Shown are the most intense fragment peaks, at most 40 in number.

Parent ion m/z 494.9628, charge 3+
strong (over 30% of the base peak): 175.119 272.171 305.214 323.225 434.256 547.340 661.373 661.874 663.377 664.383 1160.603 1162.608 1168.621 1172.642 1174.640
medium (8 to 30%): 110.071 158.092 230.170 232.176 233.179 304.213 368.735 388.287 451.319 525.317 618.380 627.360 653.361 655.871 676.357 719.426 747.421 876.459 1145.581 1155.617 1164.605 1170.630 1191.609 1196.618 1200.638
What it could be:
#1 (tmtpro)-ELAEEK(tmtpro)R | firm, 99%
PTMs: a TMTpro tag on the N-terminus and a TMTpro tag on K6
Precursor error: -2.2 ppm
Matched intensity: 24%
Bonds covered: 6 of 6
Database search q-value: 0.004
Protein match: Ferritin light chain (FTL, P02792)
Taxon: Homo sapiens
Peak assignments:
ion	m/z
y1-NH3	158.092
y1	175.119
y2 2+	304.213
tag ion	305.214
y3 2+	368.735
b1	434.256
y6 2+	525.317
b2	547.340
b3	618.380
a4	719.426
b4	747.421
b5	876.459

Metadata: Sample from Homo sapiens. Enzymatic digestion was performed using trypsin. Peptides were fragmented with HCD and the spectra were recorded on Orbitrap Exploris 480.